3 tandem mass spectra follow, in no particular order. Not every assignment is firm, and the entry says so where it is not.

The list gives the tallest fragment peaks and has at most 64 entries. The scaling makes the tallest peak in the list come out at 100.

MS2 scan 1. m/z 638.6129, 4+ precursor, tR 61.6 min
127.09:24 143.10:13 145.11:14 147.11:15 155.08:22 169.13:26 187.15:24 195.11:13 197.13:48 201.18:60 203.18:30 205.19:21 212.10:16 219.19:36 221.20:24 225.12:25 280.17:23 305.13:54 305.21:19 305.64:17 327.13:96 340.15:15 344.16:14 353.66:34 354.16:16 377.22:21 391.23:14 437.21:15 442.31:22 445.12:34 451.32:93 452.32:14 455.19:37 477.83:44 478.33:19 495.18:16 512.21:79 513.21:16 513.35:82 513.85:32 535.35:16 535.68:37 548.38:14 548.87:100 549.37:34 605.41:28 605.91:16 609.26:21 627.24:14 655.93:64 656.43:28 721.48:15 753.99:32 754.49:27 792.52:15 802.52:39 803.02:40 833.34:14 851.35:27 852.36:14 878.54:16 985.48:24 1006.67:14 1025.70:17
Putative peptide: [iTRAQ8plex]-HGARADK[iTRAQ8plex]YGPGPMGPK[iTRAQ8plex]
Estimated confidence: more likely than not
Other possibilities: nothing close
Peak assignments: y1 at 451.32; y2 at 548.38; y3 at 605.41; y5 at 833.34; b1 at 442.31; b8^2+ at 754.49; y1 M+1 at 452.32

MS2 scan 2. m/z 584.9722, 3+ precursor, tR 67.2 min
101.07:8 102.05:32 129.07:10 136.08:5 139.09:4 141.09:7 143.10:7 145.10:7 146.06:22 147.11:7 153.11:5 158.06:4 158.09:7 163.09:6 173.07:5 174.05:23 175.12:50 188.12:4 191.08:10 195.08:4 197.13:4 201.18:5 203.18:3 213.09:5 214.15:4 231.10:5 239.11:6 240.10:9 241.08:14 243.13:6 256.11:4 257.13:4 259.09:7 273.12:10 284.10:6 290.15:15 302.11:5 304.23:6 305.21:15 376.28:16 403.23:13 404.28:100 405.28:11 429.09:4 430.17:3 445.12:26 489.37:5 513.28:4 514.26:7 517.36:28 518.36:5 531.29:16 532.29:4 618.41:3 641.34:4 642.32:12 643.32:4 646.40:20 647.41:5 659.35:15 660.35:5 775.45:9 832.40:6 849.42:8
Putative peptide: [iTRAQ8plex]-AGGRTFSSAPGGGGGGR
Estimated confidence: about even
Other possibilities: nothing close
Peak assignments: y1 at 175.12; y5 at 403.23; y7 at 517.36; b1 at 376.28; b4 at 646.40; y1-17 at 158.09; y7 M+1 at 518.36

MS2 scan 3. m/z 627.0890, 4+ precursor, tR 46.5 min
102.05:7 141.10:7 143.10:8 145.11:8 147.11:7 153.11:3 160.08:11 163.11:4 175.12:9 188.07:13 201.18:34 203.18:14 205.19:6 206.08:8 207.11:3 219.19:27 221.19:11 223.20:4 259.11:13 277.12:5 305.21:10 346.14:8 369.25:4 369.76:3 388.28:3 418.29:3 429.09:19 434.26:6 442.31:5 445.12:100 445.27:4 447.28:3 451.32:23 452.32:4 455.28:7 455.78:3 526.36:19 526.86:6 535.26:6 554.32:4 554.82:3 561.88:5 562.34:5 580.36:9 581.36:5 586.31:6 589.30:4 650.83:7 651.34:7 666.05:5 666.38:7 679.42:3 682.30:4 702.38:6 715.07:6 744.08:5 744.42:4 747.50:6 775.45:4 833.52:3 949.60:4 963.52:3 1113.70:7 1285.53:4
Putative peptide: [iTRAQ8plex]-LQDNSSLLDIFVEM[Oxidation]EK[iTRAQ8plex]
Estimated confidence: highly likely
Other possibilities: nothing close
Mods: an iTRAQ 8-plex tag on the N-terminus, oxidation on M14 and an iTRAQ 8-plex tag on K16 | Elemental formula: C96[13C]14H181N25[15N]2O36S | Theoretical neutral mass: 2504.3294 Da | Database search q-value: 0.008
Peak assignments: y1 at 451.32; y2 at 580.36; y4^2+ at 429.09; y8^2+ at 666.05; b1 at 418.29; b4 at 775.45; b6 at 949.60; b10^2+ at 702.38; b14^2+ at 963.52; y1-17 at 434.26; y2-18 at 562.34; y1 M+1 at 452.32

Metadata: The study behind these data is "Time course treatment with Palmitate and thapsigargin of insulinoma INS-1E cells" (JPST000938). The material is from Rattus rattus. Peptides were produced with trypsin as the protease. Fragment spectra were generated by HCD and measured on LTQ Orbitrap Velos. The fragment scans are low resolution (about ±0.5 m/z).